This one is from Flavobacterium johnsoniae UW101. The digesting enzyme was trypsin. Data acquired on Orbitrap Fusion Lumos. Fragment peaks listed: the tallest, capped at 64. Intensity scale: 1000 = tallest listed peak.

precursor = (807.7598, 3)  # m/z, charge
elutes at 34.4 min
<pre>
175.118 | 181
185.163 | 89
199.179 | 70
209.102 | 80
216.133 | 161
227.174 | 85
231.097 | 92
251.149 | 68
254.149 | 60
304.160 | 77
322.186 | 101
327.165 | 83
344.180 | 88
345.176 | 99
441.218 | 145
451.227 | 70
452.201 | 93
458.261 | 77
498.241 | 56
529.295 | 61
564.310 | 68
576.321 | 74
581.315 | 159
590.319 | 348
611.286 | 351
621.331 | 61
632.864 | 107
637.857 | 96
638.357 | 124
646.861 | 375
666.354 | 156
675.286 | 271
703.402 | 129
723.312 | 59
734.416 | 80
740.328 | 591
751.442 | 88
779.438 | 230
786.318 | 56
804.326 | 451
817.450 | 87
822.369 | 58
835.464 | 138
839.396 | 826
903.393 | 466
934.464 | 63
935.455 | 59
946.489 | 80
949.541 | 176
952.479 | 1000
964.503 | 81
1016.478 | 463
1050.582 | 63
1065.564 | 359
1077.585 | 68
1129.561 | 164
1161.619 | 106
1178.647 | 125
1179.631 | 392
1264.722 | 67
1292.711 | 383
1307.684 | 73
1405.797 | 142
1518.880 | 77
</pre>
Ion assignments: y1+ +R (175.12); y2+ +E (304.16); y3+ +H (441.22); y5+ +SM[+15.9949] (675.29); y6+ +E (804.33); y7+ +V (903.39); y7++ (452.20); y8+ +L (1016.48); y9+ +I (1129.56); b2+ +SK (216.13); b3+ +E (345.18); b4+ +I (458.26); b5+ +A (529.30); b6+ +H (666.35); b7+ +L (779.44); b9+ +GL (949.54); b10+ +T (1050.58); b11+ +E (1179.63); b11++ (590.32); b12+ +L (1292.71); b12++ (646.86); b13+ +I (1405.80); b13++ (703.40); b14+ +L (1518.88); y5-CH4SO+ (611.29); y6-CH4SO+ (740.33); y6-H2O+ (786.32); y7-CH4SO+ (839.40); y8-CH4SO+ (952.48); y9-CH4SO+ (1065.56); y10-CH4SO+ (1178.65); y11-CH4SO+ (1307.68); b3-H2O+ (327.17); b11-H2O+ (1161.62); b11-H2O++ (581.32); b12-H2O++ (637.86); a6+ (638.36); a7+ (751.44); a12+ (1264.72); int LI-CO (199.18); int AH (209.10); int LI (227.17); int TE (231.10); int HL (251.15); int IAH (322.19); int LTE (344.18); int EIAH (451.23)
Peptide candidates:
#1 SKEIAHLGLTELILVESM[+15.9949]HER [very strong, 99%]
Chemical formula: C105H177N29O34S
Calculated mass: 2420.2733 Da
From protein: Cytokinin riboside 5'-monophosphate phosphoribohydrolase (Fjoh_4702, A5FAR5)
Organism: Flavobacterium johnsoniae
Precursor neutral mass: 2420.258 Da